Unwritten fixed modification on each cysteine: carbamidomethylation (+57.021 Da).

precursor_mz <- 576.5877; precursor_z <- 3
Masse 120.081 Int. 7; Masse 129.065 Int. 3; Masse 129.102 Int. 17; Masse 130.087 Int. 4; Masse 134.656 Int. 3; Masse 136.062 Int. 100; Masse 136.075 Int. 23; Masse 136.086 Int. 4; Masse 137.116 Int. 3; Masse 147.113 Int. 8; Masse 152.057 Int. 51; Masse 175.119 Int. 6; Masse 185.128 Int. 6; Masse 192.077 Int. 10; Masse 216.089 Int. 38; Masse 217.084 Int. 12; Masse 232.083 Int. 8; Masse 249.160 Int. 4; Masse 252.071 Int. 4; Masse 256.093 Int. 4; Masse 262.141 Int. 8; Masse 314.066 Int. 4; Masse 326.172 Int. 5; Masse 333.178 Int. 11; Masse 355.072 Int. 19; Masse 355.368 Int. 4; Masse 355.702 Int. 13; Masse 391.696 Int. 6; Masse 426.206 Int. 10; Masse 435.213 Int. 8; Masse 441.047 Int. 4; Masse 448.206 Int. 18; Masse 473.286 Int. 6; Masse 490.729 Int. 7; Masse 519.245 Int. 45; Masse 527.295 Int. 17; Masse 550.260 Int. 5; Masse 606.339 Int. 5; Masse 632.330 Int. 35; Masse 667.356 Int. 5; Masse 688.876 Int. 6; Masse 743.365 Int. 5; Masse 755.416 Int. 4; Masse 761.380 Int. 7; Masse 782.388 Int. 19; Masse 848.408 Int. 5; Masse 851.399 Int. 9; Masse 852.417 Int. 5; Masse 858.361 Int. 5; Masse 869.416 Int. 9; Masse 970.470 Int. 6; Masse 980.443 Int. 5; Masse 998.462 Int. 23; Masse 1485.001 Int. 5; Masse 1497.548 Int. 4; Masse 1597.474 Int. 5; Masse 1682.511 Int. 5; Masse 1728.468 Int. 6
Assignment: ARLGEAS[Phospho]DSELADADK (confident, 99%)
Chemical formula: C66H111N20O32P | Calculated monoisotopic mass: 1726.7411 Da | Share of listed intensity explained: 37% | Backbone bonds with an ion: 9 of 15 | Observed mass: 1726.741 Da | Residues whose order the peaks leave open: A1-E5, A6-D8
Labelled peaks:
129.10	y1-H2O
130.09	y1-NH3
147.11	y1
262.14	y2
333.18	y3
391.70	b8-H3PO4^2
435.21	b9-H3PO4^2
448.21	y4
519.25	y5
527.30	b5
632.33	y6
667.36	b7-H3PO4
743.37	y7-H2O
761.38	y7
782.39	b8-H3PO4
848.41	y8
869.42	b9-H3PO4
998.46	b10-H3PO4

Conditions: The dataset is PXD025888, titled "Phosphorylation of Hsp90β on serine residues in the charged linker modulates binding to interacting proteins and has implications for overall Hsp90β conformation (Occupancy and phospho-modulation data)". Sampled organism(s): Homo sapiens. The spectra were recorded on Orbitrap Fusion.